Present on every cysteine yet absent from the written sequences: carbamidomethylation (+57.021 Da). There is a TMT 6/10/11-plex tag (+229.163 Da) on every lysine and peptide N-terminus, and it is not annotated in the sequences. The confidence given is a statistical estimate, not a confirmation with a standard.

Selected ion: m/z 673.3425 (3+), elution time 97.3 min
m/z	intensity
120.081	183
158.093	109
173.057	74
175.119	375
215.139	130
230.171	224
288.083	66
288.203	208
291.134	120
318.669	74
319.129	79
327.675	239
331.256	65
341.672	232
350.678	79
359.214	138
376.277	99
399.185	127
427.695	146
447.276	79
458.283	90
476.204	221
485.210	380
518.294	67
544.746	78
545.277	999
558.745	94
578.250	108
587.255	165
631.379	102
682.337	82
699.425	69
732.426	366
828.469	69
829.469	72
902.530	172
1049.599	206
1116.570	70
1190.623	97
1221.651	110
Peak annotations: 175.12 (y1 +R), 288.20 (y2 +L), 518.29 (y4 +TE), 631.38 (y5 +L), 732.43 (y6 +T), 902.53 (y8 +GI), 1049.60 (y9 +F), 1221.65 (y11 +GD), 359.21 (b1 +E), 545.28 (b3 +AN[Deamidated]), 682.34 (b4 +H), 341.67 (b4²⁺), 399.19 (b5²⁺ +D), 427.70 (b6²⁺ +G), 485.21 (b7²⁺ +D), 558.75 (b8²⁺ +F), 587.26 (b9²⁺ +G), 158.09 (y1-NH3), 476.20 (b7-H2O²⁺), 578.25 (b9-H2O²⁺), 173.06 (internal DG), 215.14 (internal IT), 288.08 (internal DGD), 120.08 (immonium F), 230.17 (tag ion)
Shortlist:
* EAN[Deamidated]HDGDFGITLTELR - confident, 98%
Modifications: deamidation on N3; Elemental formula: C84[13C]4H137N22[15N]O31; Calculated monoisotopic mass: 2016.9955 Da; Error: +5.0 ppm; Bond coverage: 13 of 15; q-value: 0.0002; Organism: Mus musculus

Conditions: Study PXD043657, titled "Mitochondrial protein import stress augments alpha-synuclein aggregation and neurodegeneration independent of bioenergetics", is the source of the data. The sample under study is from Mus musculus. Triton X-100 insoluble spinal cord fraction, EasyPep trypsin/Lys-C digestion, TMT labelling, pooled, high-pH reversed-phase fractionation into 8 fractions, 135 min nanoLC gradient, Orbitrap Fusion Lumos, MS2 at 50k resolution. Recorded for this sample: material: spinal cord, Triton X-100 insoluble fraction; extract: 0.5% Triton X-100 insoluble fraction. Protease for the digest: trypsin. Which instrument? Orbitrap Fusion Lumos.